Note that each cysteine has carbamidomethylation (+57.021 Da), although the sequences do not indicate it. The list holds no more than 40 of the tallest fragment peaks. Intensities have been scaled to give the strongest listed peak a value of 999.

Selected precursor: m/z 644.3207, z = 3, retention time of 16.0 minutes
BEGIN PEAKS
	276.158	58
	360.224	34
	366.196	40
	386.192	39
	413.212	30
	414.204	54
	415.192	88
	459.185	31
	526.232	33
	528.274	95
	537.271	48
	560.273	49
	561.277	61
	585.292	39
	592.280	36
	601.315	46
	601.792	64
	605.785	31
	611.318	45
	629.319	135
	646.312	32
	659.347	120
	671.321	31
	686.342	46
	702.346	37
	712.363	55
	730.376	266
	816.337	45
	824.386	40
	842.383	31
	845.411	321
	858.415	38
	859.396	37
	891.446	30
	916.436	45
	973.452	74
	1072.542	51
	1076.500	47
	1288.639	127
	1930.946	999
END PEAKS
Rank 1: REEITTEGGLDAVFHEK [very strong, 99%]
Mods: none; Formula: C83H131N23O30; Precursor mass error: -1.5 ppm; Matched intensity: 75%; Bond coverage: 12 of 16; Protein match: Pyridoxine 5'-phosphate synthase (pdxJ, B2URE7); Species: Akkermansia muciniphila; Neutral mass: 1929.940 Da; Order not fixed by the main ion series: R1-E3, D11-A12, E16-K17
Peak identities:
  276.158 y2
  413.212 y3
  414.204 y7-H2O^2
  415.192 b3
  528.274 b4
  560.273 y4
  592.280 b11-H2O^2
  611.318 b5-H2O
  629.319 b5
  659.347 y5
  686.342 b13^2
  702.346 y13^2
  712.363 b6-H2O
  730.376 b6
  842.383 b7-NH3
  845.411 y7
  916.436 b8
  973.452 b9
  1072.542 y10
  1930.946 precursor

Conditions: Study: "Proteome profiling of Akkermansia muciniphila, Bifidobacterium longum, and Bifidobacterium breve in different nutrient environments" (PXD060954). Material from Akkermansia muciniphila ATCC BAA-835 was analysed. Experimental condition: strain: ATCC BAA-835; treatment: monoculture; medium: BHI base medium; material: cell pellet; time: 24 h. Protein digestion was performed with trypsin. The instrument was timsTOF Pro.